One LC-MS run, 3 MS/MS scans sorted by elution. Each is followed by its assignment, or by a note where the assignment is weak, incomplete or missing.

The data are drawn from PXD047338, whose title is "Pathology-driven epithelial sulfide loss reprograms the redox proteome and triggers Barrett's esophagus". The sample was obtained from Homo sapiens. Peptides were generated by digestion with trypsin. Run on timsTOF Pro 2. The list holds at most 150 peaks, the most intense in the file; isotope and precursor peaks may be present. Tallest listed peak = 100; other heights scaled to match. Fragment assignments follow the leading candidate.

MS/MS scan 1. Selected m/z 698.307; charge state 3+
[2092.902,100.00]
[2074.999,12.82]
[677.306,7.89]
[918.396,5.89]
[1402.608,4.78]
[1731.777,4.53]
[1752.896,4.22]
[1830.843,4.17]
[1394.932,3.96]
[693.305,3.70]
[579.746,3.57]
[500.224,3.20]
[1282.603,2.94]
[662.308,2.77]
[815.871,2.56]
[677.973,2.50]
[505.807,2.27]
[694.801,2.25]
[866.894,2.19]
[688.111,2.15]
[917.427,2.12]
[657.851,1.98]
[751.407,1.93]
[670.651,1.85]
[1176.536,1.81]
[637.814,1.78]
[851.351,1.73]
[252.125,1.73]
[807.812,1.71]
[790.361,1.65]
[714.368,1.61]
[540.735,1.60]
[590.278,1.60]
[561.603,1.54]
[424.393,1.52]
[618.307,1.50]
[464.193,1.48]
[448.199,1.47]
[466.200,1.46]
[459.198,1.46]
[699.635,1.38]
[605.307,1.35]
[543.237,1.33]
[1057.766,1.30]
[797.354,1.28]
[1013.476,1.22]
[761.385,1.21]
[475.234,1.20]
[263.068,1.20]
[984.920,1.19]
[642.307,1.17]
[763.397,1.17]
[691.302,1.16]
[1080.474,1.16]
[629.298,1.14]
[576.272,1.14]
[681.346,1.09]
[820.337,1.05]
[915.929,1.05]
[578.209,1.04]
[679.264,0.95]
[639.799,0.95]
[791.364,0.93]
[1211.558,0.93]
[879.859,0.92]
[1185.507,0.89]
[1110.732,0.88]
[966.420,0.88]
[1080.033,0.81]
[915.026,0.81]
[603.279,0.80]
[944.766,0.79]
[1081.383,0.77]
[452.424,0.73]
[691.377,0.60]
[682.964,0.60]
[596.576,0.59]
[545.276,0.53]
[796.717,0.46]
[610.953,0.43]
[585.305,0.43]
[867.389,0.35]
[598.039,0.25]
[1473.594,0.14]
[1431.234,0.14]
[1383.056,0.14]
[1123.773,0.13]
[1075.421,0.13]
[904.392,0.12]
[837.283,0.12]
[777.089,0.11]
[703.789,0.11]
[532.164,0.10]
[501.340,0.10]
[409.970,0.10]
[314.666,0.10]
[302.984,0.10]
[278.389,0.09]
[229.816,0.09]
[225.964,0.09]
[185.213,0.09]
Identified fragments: none
Proposed peptide: unassigned

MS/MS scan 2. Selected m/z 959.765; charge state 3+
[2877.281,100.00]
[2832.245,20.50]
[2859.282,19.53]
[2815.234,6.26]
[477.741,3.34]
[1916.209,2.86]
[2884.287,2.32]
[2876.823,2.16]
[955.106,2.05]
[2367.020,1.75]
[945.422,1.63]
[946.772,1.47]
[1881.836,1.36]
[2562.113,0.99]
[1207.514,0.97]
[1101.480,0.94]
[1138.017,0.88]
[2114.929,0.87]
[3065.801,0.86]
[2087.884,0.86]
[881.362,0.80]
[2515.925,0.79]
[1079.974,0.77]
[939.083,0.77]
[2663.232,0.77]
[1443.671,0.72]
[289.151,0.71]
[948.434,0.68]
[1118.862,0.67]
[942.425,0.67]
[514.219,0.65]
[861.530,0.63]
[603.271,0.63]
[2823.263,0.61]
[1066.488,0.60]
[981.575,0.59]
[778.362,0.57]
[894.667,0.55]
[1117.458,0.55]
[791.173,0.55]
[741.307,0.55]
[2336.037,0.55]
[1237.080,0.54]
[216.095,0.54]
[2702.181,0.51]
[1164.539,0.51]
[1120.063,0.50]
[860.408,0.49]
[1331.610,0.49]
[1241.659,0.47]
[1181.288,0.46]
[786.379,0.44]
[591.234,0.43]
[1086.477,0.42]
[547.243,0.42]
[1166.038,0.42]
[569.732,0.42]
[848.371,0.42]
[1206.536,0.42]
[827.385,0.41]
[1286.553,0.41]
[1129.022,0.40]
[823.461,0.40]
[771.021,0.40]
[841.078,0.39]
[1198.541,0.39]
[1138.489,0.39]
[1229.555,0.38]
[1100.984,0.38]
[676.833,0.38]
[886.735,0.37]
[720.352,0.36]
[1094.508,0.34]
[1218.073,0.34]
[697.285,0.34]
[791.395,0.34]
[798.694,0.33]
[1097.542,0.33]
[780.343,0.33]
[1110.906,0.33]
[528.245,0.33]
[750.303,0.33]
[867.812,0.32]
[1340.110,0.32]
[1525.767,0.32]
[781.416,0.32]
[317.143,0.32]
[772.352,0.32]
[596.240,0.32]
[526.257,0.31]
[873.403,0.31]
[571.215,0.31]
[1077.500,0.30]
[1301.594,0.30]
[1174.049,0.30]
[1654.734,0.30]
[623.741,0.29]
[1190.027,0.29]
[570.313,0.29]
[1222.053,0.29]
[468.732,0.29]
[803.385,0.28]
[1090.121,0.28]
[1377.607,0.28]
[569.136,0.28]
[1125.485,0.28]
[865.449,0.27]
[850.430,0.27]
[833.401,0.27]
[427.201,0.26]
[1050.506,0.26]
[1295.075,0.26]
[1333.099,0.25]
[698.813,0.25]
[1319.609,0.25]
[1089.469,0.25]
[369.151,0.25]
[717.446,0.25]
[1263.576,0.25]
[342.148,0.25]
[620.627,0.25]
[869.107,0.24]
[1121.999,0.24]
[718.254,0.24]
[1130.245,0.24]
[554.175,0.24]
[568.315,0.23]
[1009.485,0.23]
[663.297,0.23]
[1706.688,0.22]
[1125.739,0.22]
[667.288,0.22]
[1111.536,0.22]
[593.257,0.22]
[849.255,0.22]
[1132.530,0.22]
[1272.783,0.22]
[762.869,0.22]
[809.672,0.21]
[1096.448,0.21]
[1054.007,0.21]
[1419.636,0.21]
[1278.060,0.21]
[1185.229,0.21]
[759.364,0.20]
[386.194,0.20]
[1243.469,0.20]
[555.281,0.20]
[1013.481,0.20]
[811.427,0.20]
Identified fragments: y4 at 547.243, y9 at 1138.489, y9^2 at 569.732, y13^2 at 741.307, y21^2 at 1138.017, y25^2 at 1331.610, b2 +SQ at 216.095, b3 +T at 317.143, b6 +SQA at 603.271, b8 +VT at 803.385, b9 +G at 860.408, b15^2 at 762.869, b23^2 at 1166.038, y10-H2O at 1207.514, y20-NH3^2 at 1079.974, y21-H2O^2 at 1129.022, y22-H2O^2 at 1164.539, b5-H2O at 514.219, b24-NH3^2 at 1222.053, a3 at 289.151, parent at 2877.281
Proposed peptide: SQTSQAVTGGHTQIQAGSHTETVEQDR plus an aluminium ion in place of three protons (+23.958 Da), site not determined [tentative, 40%]

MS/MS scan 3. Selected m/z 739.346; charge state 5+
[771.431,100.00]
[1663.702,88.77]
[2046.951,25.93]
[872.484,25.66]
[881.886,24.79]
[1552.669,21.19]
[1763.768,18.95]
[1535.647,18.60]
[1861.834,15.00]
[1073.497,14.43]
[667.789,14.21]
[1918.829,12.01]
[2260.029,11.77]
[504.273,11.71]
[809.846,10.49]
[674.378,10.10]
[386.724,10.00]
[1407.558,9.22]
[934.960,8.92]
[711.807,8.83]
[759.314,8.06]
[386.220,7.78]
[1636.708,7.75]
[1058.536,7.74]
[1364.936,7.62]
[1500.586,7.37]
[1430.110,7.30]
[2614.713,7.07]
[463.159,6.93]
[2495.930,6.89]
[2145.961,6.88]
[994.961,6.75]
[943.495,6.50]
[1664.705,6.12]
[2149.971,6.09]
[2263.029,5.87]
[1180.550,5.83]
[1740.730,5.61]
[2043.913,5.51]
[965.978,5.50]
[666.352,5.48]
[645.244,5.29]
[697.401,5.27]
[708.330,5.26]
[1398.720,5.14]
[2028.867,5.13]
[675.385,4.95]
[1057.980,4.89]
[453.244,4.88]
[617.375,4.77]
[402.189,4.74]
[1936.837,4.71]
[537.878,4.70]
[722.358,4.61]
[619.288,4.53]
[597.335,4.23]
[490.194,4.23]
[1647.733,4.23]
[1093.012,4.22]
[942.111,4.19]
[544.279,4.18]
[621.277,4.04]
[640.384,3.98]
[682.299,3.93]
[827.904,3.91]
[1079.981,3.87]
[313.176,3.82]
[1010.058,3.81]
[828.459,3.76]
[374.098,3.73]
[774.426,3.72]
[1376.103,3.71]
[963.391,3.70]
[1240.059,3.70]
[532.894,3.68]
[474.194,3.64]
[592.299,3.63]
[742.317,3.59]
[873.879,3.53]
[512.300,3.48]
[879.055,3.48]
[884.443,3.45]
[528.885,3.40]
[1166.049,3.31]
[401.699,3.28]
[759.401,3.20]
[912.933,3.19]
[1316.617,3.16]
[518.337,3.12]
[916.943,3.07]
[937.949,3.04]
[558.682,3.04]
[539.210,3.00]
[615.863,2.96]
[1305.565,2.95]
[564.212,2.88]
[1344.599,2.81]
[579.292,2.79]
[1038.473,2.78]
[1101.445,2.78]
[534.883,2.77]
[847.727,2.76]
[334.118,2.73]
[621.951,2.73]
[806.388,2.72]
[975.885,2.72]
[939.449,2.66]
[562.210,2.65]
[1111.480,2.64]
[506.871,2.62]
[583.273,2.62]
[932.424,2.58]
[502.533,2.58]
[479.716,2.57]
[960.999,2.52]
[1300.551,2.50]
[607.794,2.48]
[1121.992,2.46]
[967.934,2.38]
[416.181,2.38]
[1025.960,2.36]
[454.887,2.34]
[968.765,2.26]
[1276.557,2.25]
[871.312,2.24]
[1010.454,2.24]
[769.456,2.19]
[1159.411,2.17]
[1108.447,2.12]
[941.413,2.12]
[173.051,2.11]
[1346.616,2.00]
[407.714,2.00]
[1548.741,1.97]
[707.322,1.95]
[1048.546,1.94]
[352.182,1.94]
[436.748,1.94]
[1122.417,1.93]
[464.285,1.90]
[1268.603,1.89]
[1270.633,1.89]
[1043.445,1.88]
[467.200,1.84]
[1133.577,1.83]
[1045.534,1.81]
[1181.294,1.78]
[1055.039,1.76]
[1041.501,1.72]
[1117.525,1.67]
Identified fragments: y4 at 504.273, y6 +GI at 674.378, y7 +P at 771.431, y7^2 at 386.220, y8 +T at 872.484, y8^2 at 436.748, y10 +DA at 1058.536, y18^2 at 965.978, b10^2 at 667.789, b12 +SN at 1535.647, b13 +Q at 1663.702, b14^2 +V at 881.886, b15 +V at 1861.834, b15^3 at 621.277, b16 +G at 1918.829, b17 +Q at 2046.951, b18 +V at 2145.961, b18^2 at 1073.497, b19 +N at 2260.029, b22^3 +VEM[+15.9949] at 879.055, y10-NH3 at 1041.501, y12-H2O at 1316.617, y13-H2O^2 at 708.330, b12-H2O^2 at 759.314, b17-H2O at 2028.867, b19-NH3^2 at 1121.992, int NVEM[+15.9949] at 490.194, y6 iso1 at 675.385, b13 iso1 at 1664.705
Proposed peptide: KNHEEEM[+31.9898]KEFSNQVVGQVNVEM[+15.9949]DATPGIDLTR [doubtful, 35%]